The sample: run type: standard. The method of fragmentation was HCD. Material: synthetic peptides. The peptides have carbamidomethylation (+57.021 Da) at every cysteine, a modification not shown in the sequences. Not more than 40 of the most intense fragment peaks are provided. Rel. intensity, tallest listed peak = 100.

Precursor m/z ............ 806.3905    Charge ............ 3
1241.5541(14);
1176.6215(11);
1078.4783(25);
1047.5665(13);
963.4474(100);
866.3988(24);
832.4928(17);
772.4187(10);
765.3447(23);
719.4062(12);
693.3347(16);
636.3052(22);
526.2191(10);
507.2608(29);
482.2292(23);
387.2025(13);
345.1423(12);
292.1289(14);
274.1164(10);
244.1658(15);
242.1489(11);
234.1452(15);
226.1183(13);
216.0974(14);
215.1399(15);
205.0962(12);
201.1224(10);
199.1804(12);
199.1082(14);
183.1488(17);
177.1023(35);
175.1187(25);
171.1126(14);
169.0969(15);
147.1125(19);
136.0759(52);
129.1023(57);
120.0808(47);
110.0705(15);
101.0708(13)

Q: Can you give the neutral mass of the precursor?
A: 2416.150 Da, i.e. (m/z − 1.00728) × 3.

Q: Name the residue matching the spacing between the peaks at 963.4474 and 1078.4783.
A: Here the gap is 115.0309, a match for aspartate (D) with its residue mass of 115.0269.

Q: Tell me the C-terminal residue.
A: K, lysine.

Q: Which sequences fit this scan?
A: GFSLKSVLSQEYDPTEECLSK
Estimated probability: 99%
Alternative assignments: none in contention

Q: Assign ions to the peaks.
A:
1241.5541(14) y10;
1176.6215(11) b11;
1078.4783(25) y9;
1047.5665(13) b10;
963.4474(100) y8;
866.3988(24) y7;
832.4928(17) b8;
772.4187(10) n/a;
765.3447(23) y6;
719.4062(12) b7;
693.3347(16) n/a;
636.3052(22) y5;
526.2191(10) n/a;
507.2608(29) y4;
482.2292(23) y8++;
387.2025(13) b4-H2O;
345.1423(12) int SQE;
292.1289(14) b3;
274.1164(10) b3-H2O;
244.1658(15) n/a;
242.1489(11) n/a;
234.1452(15) y2;
226.1183(13) n/a;
216.0974(14) int SQ;
215.1399(15) n/a;
205.0962(12) b2;
201.1224(10) int SL;
199.1804(12) n/a;
199.1082(14) int PT;
183.1488(17) n/a;
177.1023(35) a2;
175.1187(25) n/a;
171.1126(14) int PT-CO;
169.0969(15) n/a;
147.1125(19) y1;
136.0759(52) Y immonium;
129.1023(57) y1-H2O;
120.0808(47) F immonium;
110.0705(15) n/a;
101.0708(13) Q immonium

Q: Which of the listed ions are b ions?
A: b2, b3, b7, b8, b10 and b11.